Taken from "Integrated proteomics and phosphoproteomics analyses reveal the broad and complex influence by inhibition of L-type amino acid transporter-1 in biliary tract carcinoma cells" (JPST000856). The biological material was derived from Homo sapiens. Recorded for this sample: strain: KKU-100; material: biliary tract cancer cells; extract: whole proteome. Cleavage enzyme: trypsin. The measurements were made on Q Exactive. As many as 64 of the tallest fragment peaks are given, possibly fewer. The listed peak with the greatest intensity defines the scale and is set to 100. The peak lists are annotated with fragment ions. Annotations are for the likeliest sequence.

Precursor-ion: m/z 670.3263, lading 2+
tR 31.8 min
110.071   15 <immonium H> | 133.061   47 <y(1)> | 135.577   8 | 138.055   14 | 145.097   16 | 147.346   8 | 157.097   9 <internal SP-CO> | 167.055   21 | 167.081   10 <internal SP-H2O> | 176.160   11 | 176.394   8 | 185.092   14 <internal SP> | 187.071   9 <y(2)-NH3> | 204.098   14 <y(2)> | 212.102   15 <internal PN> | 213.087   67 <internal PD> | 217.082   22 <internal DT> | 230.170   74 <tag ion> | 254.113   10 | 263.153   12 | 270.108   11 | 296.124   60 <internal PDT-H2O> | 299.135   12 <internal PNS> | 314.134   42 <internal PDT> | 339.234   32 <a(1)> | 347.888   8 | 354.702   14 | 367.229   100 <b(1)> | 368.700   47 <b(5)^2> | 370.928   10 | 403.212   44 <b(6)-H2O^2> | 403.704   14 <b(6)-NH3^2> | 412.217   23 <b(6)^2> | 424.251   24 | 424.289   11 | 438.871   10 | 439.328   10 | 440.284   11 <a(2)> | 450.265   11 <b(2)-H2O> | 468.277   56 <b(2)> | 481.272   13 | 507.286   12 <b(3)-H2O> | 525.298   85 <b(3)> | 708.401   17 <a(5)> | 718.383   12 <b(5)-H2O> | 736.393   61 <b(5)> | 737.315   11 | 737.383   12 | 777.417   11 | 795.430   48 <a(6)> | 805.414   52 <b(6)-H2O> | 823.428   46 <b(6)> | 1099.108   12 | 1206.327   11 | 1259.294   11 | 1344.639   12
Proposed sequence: (tmt)-HTGPNSPDTAN [0.99]
Mods: a TMT 6/10/11-plex tag on the N-terminus; Elemental formula: C52[13C]4H87N16[15N]O21; Precursor error: +1.0 ppm; Matched intensity: 78%; Backbone bonds with an ion: 7 of 10; Specificity: one end was not made by the enzyme; Stretches of unproven order: P4-N5, P7-T9